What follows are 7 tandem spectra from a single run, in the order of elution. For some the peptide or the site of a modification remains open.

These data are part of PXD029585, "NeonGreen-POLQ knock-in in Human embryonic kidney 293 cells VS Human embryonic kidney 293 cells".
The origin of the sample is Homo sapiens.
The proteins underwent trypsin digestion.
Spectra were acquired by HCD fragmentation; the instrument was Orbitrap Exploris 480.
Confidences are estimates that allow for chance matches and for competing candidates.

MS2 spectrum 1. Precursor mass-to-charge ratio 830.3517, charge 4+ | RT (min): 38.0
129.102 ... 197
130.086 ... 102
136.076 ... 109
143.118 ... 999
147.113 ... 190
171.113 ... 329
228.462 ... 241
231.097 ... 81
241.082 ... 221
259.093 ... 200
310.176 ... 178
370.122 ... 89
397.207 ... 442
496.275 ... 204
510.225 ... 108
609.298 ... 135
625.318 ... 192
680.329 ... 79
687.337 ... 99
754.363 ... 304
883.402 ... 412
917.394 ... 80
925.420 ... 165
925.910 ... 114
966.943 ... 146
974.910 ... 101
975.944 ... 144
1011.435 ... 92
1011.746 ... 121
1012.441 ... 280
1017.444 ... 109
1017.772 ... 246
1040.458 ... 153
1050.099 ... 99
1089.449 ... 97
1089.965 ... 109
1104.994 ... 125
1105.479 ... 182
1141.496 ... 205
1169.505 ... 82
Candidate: AVSDVHAVKEDRENS[Phospho]DDTEEEEEEVSYK [0.85]
Cleavages seen: 12 of 27
Interpreted peaks:
129.10 → y1-H2O
130.09 → y1-NH3
136.08 → immonium Y
143.12 → a2
147.11 → y1
171.11 → b2
231.10 → internal-TE
241.08 → internal-EE-H2O
259.09 → internal-EE
310.18 → y2
397.21 → y3
496.28 → y4
609.30 → b6
625.32 → y5
680.33 → b7
754.36 → y6
883.40 → y7
925.42 → b17-H3PO4++
975.94 → b18-H3PO4++
1012.44 → y8
1040.46 → b19-H3PO4++
1050.10 → y26+++
1089.45 → b19++
1104.99 → b20-H3PO4++
1141.50 → y9
1169.51 → b21-H3PO4++

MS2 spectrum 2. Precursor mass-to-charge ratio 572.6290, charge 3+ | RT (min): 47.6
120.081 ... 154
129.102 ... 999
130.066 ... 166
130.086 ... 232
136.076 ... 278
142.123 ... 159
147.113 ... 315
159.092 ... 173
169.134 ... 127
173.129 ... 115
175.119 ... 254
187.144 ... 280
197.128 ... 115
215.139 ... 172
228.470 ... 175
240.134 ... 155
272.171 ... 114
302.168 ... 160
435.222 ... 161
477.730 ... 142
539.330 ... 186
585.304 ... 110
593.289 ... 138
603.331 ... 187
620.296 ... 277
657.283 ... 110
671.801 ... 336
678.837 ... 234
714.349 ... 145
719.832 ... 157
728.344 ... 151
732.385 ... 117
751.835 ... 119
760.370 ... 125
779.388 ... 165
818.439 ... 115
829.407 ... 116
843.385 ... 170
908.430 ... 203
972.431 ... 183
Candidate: GAAQREFHGLGDCIIK at M+1 [0.90]
Cleavages seen: 7 of 15
Interpreted peaks:
120.08 → immonium F
129.10 → y1-H2O
130.09 → y1-NH3
147.11 → y1
187.14 → y3++
477.73 → b9++
620.30 → b12++
671.80 → b13++
719.83 → b14-NH3++
728.34 → b14++
760.37 → b7
818.44 → y8

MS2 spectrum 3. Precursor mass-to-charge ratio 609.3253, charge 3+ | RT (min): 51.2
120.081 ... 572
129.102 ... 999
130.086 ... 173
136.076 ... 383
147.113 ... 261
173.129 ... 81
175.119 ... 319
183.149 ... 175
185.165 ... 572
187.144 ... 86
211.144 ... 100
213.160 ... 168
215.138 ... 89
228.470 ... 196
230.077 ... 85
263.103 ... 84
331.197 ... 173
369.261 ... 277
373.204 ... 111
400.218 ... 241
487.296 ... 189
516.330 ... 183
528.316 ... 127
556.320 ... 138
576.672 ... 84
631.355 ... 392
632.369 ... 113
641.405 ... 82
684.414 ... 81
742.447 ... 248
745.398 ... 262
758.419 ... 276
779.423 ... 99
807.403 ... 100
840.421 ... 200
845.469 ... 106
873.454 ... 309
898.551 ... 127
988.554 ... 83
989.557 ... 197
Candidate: RLVFDNQLTIKS[Phospho]PSK [0.98]
Cleavages seen: 8 of 14
Interpreted peaks:
120.08 → immonium F
129.10 → y1-H2O
130.09 → y1-NH3
147.11 → y1
185.17 → internal-LV-CO
187.14 → internal-LT-CO
213.16 → internal-LV
215.14 → internal-LT
230.08 → internal-DN
263.10 → internal-FD
331.20 → y3
369.26 → b3
373.20 → b6++
400.22 → y4-H3PO4
516.33 → b4
528.32 → y5-H3PO4
631.36 → b5
742.45 → y7-H3PO4
745.40 → b6
840.42 → y7
873.45 → b7

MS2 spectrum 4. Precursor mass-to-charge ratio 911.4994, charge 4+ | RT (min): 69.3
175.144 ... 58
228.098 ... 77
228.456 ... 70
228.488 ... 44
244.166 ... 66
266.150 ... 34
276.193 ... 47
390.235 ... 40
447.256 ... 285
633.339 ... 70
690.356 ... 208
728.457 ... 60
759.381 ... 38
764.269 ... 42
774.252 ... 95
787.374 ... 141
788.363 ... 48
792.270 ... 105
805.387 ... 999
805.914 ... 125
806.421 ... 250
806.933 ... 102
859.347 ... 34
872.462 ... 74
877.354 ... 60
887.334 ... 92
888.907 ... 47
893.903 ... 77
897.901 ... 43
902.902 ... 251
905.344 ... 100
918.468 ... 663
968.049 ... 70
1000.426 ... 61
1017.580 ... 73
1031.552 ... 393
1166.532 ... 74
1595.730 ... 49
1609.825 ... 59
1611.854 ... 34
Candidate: IR[Methyl]PPHLPPTSASSQQPLLVPPAPAESSQAVMSLPK [0.35]
Interpreted peaks:
244.17 → y2
728.46 → b6
968.05 → b18++
1017.58 → b19++
1609.83 → y16
1611.85 → b15

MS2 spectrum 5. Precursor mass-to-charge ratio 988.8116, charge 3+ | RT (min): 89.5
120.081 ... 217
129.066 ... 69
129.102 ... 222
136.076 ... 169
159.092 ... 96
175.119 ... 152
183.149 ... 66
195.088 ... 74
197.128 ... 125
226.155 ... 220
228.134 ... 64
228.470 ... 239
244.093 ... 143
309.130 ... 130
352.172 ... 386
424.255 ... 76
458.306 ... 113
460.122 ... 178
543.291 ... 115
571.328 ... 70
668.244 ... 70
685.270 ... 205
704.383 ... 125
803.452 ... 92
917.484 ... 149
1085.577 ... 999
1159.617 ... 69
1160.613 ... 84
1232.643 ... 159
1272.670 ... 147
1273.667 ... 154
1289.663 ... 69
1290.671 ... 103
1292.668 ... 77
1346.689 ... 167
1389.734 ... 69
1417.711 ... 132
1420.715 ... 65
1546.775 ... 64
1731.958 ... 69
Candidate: GHNC[Trioxidation]PKPVLNFYEANFPANVMDVIAR [0.90]
Cleavages seen: 14 of 25
Interpreted peaks:
120.08 → immonium F
136.08 → immonium Y
175.12 → y1
195.09 → b2
197.13 → internal-PV
226.16 → internal-PK
228.13 → internal-LN
309.13 → b3
424.26 → internal-PVLN
458.31 → y4
460.12 → b4
543.29 → y10++
668.24 → b6-NH3
685.27 → b6
704.38 → y6
803.45 → y7
917.48 → y8
1085.58 → y10
1232.64 → y11
1346.69 → y12
1417.71 → y13
1546.78 → y14

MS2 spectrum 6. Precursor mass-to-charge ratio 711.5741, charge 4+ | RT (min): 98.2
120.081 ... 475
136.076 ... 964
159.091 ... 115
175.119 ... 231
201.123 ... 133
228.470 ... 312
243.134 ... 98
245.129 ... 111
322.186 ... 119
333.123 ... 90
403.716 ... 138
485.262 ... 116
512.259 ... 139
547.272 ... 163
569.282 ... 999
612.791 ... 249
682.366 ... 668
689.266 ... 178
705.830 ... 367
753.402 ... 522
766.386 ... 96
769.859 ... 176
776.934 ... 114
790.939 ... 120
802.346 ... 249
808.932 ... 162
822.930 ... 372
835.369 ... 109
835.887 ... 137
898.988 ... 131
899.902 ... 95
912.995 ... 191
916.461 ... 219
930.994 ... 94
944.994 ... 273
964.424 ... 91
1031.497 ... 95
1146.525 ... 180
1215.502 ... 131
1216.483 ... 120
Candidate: SHWDYLLEEMQWMATDFAQERR at M+1 [0.99]
Cleavages seen: 10 of 21
Interpreted peaks:
120.08 → immonium F
136.08 → immonium Y
159.09 → immonium W
175.12 → y1
403.72 → y6++
485.26 → internal-LLEE
547.27 → y9++
612.79 → y10++
689.27 → b5
705.83 → y11++
769.86 → y12++
802.35 → b6
899.90 → y14++
964.42 → y15++

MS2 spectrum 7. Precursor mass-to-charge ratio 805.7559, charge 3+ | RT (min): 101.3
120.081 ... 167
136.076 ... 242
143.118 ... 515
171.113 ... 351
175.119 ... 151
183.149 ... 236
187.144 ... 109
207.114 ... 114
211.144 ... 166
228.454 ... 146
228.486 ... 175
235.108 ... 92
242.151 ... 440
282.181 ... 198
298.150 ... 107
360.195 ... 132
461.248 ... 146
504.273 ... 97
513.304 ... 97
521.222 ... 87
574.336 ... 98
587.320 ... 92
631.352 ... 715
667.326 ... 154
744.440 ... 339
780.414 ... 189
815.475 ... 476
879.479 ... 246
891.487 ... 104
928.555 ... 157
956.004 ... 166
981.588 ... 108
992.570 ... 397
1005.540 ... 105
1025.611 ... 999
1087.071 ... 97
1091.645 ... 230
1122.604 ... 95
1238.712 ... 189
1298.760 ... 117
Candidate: GIAYVEFVDVSSVPLAIGLTGQR plus an aluminium ion in place of three protons (+23.958 Da), site not determined [0.90]
Interpreted peaks:
120.08 → immonium F
136.08 → immonium Y
143.12 → a2
171.11 → b2
175.12 → y1
183.15 → internal-PL-CO
207.11 → internal-AY-CO
211.14 → internal-PL
235.11 → internal-AY
242.15 → b3
282.18 → internal-PLA
360.20 → y3
461.25 → y4
504.27 → b5
513.30 → y10++
574.34 → y5
631.35 → y6
744.44 → y7
815.48 → y8
928.56 → y9
1025.61 → y10
1298.76 → y13